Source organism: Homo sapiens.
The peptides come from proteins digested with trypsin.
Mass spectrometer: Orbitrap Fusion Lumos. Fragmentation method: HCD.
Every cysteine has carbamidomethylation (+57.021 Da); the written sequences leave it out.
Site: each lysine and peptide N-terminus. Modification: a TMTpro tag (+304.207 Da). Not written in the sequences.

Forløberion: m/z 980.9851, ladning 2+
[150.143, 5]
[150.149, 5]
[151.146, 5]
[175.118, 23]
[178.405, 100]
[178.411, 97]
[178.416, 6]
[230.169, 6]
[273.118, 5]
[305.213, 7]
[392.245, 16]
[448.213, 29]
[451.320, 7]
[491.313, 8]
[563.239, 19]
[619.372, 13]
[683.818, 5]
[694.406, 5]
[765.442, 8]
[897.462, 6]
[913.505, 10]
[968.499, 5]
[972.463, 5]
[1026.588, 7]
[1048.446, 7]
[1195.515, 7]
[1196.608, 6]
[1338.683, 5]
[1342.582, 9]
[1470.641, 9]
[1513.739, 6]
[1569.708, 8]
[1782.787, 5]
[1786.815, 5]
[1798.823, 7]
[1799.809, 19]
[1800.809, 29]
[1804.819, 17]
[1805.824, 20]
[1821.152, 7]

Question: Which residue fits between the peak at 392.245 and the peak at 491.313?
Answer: The gap equals 99.068 and corresponds to valine (V), which has a residue mass of 99.068.

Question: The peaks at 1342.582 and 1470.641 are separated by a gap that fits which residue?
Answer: A difference of 128.059 is observed; it matches glutamine (Q), residue mass 128.059.

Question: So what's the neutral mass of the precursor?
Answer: It is 1959.956 Da, since (m/z − 1.00728) × 2 gives that value.

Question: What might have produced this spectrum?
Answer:
- SVQFFLQEDDSADR - secure, 99%

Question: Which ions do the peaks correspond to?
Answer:
175.118: y1 +R
448.213: y4 +SAD
563.239: y5 +D
1048.446: y9
1195.515: y10 +F
1342.582: y11 +F
1470.641: y12 +Q
1569.708: y13 +V
392.245: b1 +S
491.313: b2 +V
619.372: b3 +Q
913.505: b5 +FF
1026.588: b6 +L
1513.739: b10
273.118: y2-NH3
972.463: prec-NH3^2
305.213: whole tag

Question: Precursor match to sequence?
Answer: Theoretical m/z 980.9822; mass error +2.9 ppm.

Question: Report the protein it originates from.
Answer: Anion exchange protein 2 (SLC4A2, P04920), residues 151 to 164.